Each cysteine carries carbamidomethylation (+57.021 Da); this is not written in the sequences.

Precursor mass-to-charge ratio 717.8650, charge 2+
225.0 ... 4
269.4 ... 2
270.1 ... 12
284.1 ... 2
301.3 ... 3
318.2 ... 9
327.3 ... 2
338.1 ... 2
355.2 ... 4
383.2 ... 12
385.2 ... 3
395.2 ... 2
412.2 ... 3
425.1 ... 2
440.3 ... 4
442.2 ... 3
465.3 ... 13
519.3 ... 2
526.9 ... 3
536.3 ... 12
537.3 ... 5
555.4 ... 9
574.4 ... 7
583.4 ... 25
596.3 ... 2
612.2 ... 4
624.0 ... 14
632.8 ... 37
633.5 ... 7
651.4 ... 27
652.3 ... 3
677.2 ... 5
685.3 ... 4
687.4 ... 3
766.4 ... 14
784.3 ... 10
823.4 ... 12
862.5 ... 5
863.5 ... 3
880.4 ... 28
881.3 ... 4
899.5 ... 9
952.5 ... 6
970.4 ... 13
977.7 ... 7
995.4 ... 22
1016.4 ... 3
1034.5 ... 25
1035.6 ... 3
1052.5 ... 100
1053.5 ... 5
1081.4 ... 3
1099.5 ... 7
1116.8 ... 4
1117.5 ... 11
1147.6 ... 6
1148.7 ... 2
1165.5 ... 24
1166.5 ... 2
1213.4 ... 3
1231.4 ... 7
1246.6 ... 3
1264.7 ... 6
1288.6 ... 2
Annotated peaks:
y3 +NGK: 318.2
y4 +F: 465.3
y5 +A: 536.3
y6 +D: 651.4
y8 +TA: 823.4
y9 +G: 880.4
y10 +D: 995.4
y11 +G: 1052.5
y11++: 526.9
y12 +L: 1165.5
y12++: 583.4
y13 +V: 1264.7
y13++: 632.8
b3 +AVV: 270.1
b4 +L: 383.2
b5 +G: 440.3
b6 +D: 555.4
b7 +G: 612.2
b9 +TA: 784.3
b10 +D: 899.5
b11 +A: 970.4
b12 +F: 1117.5
b13 +N: 1231.4
b14 +G: 1288.6
y5-NH3: 519.3
y9-H2O: 862.5
y11-H2O: 1034.5
y12-H2O: 1147.6
y13-H2O: 1246.6
y13-H2O++: 624.0
b9-H2O: 766.4
b11-H2O: 952.5
b12-H2O: 1099.5
b13-H2O: 1213.4
a4: 355.2
a8: 685.3
y6 isotope: 652.3
y9-H2O isotope: 863.5
y11-H2O isotope: 1035.6
y11 isotope: 1053.5
y12-H2O isotope: 1148.7
y12 isotope: 1166.5
Likeliest peptide: AVVLGDGTADAFNGK
Probability: 99%
Also possible: n/a
Formula: C62H99N17O22
Intensity explained: 87%
Source protein: 23S rRNA (guanosine(2553)-2'-O)-methyltransferase RlmP (rlmP, P94538)
Protein positions: 132-146
Organism: Bacillus subtilis
Order not shown by the fragments: A1-V2, T8-A9

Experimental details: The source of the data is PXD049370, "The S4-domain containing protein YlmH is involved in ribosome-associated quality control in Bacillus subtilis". Material from Bacillus subtilis subsp. subtilis str. 168 was analysed. Experimental condition: strain: 168; material: cells; medium: LB; extract: anti-FLAG affinity pull-down, in-gel tryptic digest. Enzyme: trypsin. The instrument was Q Exactive Plus. Fragment m/z values are accurate only to about 0.5.